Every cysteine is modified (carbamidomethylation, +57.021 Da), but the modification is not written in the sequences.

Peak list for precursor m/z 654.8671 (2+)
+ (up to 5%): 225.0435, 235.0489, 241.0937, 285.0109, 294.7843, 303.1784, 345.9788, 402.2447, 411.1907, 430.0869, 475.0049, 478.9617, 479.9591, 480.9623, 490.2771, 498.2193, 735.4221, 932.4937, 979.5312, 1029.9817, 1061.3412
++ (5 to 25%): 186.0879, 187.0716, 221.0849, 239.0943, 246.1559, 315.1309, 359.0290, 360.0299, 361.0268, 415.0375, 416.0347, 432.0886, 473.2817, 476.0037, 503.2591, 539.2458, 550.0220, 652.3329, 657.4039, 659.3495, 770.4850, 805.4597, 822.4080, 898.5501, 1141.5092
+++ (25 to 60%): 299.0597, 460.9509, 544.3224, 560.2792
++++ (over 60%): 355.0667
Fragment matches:
  303.1784 y2
  402.2447 y3
  473.2817 y4
  544.3224 y5
  657.4039 y6
  770.4850 y7
  898.5501 y8
  411.1907 b4
  539.2458 b5
  652.3329 b6
Potential peptides:
1. [-17.0265]-QIGEQLLAAVQR 99%
Chemical formula: C57H97N17O18
Mass error: -0.1 ppm
Intensity explained: 17%
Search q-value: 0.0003
Neutral mass: 1307.720 Da
Residues the ladder does not order: Q1-E4, Q11-R12

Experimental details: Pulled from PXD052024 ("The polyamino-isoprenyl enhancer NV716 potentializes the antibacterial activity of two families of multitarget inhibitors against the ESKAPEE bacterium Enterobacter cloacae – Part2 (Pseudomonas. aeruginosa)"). organism=Pseudomonas aeruginosa BWHPSA046. Experimental condition: strain: PAO1; material: total cell lysate; extract: streptavidin enrichment of desthiobiotin-clicked proteins. The proteins underwent trypsin digestion. Spectrometer: Q Exactive Plus. These are deconvoluted peaks, so an ion of higher charge, the precursor included, can appear at its 1+ m/z.